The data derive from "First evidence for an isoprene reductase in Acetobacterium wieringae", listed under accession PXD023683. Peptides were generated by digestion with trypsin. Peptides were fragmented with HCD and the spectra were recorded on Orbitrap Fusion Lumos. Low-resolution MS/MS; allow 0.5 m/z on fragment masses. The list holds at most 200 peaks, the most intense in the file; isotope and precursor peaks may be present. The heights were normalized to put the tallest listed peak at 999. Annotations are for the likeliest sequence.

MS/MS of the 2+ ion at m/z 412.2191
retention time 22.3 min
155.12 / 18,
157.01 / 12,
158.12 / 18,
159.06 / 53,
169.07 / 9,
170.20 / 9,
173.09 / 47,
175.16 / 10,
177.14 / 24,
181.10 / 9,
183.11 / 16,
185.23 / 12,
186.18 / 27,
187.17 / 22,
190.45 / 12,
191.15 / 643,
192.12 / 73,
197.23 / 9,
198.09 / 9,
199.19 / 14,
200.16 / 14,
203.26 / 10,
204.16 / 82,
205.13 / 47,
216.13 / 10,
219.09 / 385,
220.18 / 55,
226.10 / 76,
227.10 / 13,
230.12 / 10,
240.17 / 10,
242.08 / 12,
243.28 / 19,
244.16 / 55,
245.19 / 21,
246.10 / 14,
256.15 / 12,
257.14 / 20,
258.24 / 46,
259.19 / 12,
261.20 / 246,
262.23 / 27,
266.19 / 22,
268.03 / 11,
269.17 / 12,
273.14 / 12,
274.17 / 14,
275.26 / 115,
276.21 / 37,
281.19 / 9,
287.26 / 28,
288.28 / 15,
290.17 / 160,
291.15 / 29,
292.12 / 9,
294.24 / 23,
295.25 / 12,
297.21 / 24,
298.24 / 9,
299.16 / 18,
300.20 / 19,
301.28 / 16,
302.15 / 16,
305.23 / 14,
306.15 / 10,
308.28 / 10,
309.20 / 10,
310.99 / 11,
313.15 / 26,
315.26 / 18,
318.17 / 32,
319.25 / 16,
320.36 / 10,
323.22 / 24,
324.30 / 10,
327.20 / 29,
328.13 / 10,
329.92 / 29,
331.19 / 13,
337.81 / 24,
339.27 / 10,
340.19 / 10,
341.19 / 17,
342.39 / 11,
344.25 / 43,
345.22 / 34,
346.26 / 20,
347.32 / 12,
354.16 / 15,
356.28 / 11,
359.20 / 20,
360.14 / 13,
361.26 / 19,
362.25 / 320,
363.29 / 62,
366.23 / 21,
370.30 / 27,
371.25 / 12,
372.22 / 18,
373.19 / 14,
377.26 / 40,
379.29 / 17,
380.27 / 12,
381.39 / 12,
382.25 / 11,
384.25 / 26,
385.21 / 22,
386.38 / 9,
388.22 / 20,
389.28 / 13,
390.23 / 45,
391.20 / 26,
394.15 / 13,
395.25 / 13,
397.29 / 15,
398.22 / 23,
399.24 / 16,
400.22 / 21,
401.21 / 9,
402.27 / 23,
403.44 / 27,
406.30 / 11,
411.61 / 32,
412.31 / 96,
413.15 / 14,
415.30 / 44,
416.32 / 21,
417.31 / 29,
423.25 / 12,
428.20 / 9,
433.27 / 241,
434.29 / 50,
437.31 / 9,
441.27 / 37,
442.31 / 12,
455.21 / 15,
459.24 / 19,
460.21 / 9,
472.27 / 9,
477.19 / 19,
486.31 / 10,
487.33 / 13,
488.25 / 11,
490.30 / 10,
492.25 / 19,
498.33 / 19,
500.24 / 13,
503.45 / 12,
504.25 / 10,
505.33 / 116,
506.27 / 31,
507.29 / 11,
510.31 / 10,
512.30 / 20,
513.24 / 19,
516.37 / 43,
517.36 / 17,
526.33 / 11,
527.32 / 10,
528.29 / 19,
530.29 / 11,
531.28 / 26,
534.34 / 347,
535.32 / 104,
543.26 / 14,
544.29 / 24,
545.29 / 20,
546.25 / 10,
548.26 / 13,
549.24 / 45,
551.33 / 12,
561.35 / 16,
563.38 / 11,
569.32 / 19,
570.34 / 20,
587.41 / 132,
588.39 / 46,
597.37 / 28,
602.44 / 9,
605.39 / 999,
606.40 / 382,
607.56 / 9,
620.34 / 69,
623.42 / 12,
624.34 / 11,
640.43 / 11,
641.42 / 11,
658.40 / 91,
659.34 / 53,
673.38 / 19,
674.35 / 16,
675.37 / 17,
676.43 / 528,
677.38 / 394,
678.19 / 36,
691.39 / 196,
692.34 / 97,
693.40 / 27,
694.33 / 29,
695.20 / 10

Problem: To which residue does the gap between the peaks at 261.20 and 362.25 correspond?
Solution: The step is 101.05; threonine (T) has residue mass 101.05 and matches it.

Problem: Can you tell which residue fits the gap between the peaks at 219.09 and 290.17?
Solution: The match is alanine (A): gap 71.08, residue mass 71.04.

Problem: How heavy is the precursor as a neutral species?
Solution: 822.424 Da, where the mass equals 2 times (m/z − 1.00728).

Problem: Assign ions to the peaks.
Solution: 204.16 y2, 261.20 y3, 362.25 y4, 433.27 y5, 534.34 y6, 605.39 y7, 676.43 y8, 219.09 b2, 290.17 b3, 620.34 b7, 186.18 y2-H2O, 244.16 y3-NH3, 344.25 y4-H2O, 415.30 y5-H2O, 587.41 y7-H2O, 658.40 y8-H2O, 191.15 a2, 363.29 y4 13C, 535.32 y6 13C, 606.40 y7 13C

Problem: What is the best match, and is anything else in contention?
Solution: FAATATGGK
Reliability: 99%
Alternative assignments: none

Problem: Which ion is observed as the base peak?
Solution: It is y7 at m/z 605.39: the last 7 residues (ATATGGK), charge 1+.

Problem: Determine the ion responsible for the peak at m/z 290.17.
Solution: m/z 290.17 = b3; the first 3 residues (FAA), charge 1+.

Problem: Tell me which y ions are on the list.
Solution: y2, y3, y4, y5, y6, y7 and y8.